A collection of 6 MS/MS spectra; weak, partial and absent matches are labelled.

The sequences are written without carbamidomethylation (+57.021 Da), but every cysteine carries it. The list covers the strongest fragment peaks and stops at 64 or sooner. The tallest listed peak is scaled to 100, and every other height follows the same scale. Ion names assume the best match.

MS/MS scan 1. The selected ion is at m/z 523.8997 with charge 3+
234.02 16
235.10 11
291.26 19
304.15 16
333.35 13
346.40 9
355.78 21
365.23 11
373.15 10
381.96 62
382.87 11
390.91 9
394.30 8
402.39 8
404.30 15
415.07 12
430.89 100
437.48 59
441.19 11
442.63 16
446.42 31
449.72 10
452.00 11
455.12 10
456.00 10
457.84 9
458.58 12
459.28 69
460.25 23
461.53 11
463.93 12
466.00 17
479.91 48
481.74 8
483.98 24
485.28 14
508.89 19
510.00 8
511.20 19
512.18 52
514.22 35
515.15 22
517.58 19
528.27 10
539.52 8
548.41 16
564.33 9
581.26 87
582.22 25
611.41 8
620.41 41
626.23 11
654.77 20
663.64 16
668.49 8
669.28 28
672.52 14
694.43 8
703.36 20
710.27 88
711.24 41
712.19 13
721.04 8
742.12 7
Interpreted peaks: 234.02 = y2+, 459.28 = y4+, 626.23 = y5+, 430.89 = y7++, 365.23 = b3+, 581.26 = b5+, 291.26 = b5++, 710.27 = b6+, 355.78 = b6++, 404.30 = b7++, 528.27 = y5-H3PO4+, 381.96 = y6++ or y7-H3PO4++, 446.42 = b11+++ or y8-H3PO4++, 460.25 = y4+ iso1, 582.22 = b5+ iso1, 711.24 = b6+ iso1
Plausible peptides:
* RAHTDEPHS(+79.97)PQSK, high, 99%
Formula: C61H97N22O25P
Calculated monoisotopic mass: 1568.6733 Da
Bond coverage: 7 of 12

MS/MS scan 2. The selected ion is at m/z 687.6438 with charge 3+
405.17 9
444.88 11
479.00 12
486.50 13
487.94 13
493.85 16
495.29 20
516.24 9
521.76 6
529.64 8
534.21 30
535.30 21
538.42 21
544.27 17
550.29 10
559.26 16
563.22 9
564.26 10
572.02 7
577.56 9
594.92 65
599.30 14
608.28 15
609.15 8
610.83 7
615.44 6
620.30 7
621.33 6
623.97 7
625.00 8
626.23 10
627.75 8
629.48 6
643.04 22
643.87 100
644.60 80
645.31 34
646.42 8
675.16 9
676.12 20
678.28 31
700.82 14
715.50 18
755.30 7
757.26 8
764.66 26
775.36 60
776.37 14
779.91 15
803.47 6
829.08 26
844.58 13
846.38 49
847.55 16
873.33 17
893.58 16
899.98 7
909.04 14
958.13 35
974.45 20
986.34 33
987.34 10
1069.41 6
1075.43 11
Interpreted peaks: 405.17 = y3+, 534.21 = y4+, 775.36 = y6+, 846.38 = y7+, 974.45 = y8+, 487.94 = y8++, 1075.43 = y9+, 538.42 = y9++, 873.33 = b7+, 986.34 = b8+, 493.85 = b8++, 544.27 = b9++, 608.28 = b10++, 643.87 = b11++, 764.66 = b13++, 829.08 = b14++, 893.58 = b15++, 958.13 = b16++, 516.24 = y4-H2O+, 757.26 = y6-H2O+, 563.22 = b5-H3PO4+, 444.88 = b8-H3PO4++, 1069.41 = b9-H2O+, 495.29 = b9-H3PO4++, 559.26 = b10-H3PO4++, 599.30 = b10-H2O++, 715.50 = b13-H3PO4++, 755.30 = b13-H2O++, 779.91 = b14-H3PO4++, 844.58 = b15-H3PO4++, 909.04 = b16-H3PO4++, 594.92 = y10++ or b11-H3PO4++, 776.37 = y6+ iso1, 847.55 = y7+ iso1, 987.34 = b8+ iso1
Plausible peptides:
* RS(+79.97)YSSPDITQALQEEEK, low, 55%
* RSYSS(+79.97)PDITQALQEEEK, very low, 30%
* RSYS(+79.97)SPDITQALQEEEK, very low, 15%
Same sequence; the site is what is uncertain.

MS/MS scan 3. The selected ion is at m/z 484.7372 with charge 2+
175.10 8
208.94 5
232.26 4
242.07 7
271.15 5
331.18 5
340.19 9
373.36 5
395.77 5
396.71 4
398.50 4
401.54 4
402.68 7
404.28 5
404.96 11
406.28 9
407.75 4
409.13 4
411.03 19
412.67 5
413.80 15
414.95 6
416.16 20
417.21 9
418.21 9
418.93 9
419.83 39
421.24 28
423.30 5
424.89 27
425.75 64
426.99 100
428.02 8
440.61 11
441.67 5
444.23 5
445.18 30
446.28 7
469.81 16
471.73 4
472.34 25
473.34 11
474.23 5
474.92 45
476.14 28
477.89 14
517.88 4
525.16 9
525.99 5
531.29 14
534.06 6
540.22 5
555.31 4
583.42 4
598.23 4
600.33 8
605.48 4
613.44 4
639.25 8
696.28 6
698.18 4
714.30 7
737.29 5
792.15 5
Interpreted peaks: 175.10 = y1+, 232.26 = y2+, 331.18 = y3+, 444.23 = y4+, 531.29 = y5+, 698.18 = y6+, 271.15 = b2+, 525.16 = b4+, 737.29 = b6+, 600.33 = y6-H3PO4+, 714.30 = y7-H3PO4+, 340.19 = b3-H3PO4+, 421.24 = b3-NH3+, 426.99 = b4-H3PO4+, 540.22 = b5-H3PO4+, 639.25 = b6-H3PO4+, 696.28 = b7-H3PO4+, 428.02 = b4-H3PO4+ iso1
Plausible peptides:
* RNS(+79.97)SLVGR, fairly high, 90%
* RNSS(+79.97)LVGR, very low, 10%
Same sequence; the site is what is uncertain.
Formula: C35H66N15O15P
Calculated monoisotopic mass: 967.4600 Da
Bond coverage: 6 of 7

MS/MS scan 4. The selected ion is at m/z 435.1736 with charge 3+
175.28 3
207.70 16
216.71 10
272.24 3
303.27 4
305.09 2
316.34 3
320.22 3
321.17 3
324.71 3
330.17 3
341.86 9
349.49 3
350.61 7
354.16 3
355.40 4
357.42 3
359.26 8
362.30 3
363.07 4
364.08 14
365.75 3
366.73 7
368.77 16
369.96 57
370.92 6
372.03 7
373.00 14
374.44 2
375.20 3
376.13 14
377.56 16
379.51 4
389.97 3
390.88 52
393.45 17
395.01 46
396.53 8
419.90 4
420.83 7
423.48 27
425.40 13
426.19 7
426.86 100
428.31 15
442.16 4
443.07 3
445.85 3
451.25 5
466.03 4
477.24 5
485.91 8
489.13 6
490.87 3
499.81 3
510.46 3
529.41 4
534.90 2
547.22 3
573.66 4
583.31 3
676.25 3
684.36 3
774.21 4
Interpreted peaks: 303.27 = y2+, 547.22 = y4+, 305.09 = b2+, 489.13 = b4+, 359.26 = y6-H3PO4++, 395.01 = y7-H3PO4++, 330.17 = b6-H3PO4++, 774.21 = b7-H3PO4+
Plausible peptides:
* HS(+79.97)LAS(+79.97)TDEKR, fairly high, 90%
* HS(+79.97)LAST(+79.97)DEKR, very low, 5%
Same sequence; the site is what is uncertain.
Formula: C46H80N16O24P2
Calculated monoisotopic mass: 1302.5007 Da
Bond coverage: 4 of 9

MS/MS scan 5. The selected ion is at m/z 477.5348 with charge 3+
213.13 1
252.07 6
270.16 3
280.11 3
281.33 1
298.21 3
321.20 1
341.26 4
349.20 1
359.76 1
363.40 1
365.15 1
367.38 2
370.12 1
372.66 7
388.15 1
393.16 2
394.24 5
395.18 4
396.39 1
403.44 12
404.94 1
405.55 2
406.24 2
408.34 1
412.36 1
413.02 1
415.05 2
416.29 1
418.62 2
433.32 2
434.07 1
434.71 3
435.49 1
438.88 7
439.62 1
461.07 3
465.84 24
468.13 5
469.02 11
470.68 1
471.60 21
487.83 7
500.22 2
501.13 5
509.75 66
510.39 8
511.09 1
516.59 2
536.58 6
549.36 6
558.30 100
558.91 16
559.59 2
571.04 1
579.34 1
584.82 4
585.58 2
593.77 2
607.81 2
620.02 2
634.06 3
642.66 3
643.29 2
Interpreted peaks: 403.44 = y3+, 558.30 = y8++, 501.13 = b4+, 465.84 = y6++ or b7-H3PO4++, 471.60 = precursor-H2O+++
Plausible peptides:
* FS(+79.97)VSY(+79.97)QRLDR, low, 40%
* FS(+79.97)VS(+79.97)YQRLDR, very low, 30%
* FSVS(+79.97)Y(+79.97)QRLDR, very low, 20%
Same sequence; the site is what is uncertain.

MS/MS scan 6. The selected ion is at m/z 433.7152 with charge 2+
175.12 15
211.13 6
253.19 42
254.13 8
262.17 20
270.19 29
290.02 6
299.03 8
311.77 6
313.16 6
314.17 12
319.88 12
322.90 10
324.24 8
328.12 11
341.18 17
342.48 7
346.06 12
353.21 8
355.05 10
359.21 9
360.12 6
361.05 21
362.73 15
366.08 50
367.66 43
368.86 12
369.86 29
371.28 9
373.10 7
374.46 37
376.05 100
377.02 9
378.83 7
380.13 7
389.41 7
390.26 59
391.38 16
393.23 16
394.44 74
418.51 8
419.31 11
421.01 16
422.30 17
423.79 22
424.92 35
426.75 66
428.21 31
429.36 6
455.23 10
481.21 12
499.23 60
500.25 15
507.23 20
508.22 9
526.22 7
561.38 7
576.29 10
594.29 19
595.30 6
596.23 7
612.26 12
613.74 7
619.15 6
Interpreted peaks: 175.12 = y1+, 270.19 = b2+, 371.28 = b3+, 428.21 = b4+, 341.18 = y3-H3PO4+, 499.23 = y5-H3PO4+, 612.26 = y6-H3PO4+, 253.19 = b2-NH3+, 353.21 = b3-H2O+, 507.23 = b5-H2O+, 594.29 = b6-H3PO4+, 424.92 = precursor-H2O++, 429.36 = b4+ iso1, 500.25 = y5-H3PO4+ iso1, 508.22 = b5-H2O+ iso1, 595.30 = b6-H3PO4+ iso1
Plausible peptides:
* RLTGPS(+79.97)R, medium, 80%
* RLT(+79.97)GPSR, very low, 20%
Same sequence; the site is what is uncertain.

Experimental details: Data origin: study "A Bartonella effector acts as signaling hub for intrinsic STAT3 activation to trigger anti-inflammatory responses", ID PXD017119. This one is from Mus musculus. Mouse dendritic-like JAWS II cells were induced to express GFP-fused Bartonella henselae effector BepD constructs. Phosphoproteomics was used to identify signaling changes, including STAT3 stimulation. The experiment used LTQ Orbitrap Elite as its mass spectrometer. Low-resolution MS/MS; allow 0.5 m/z on fragment masses.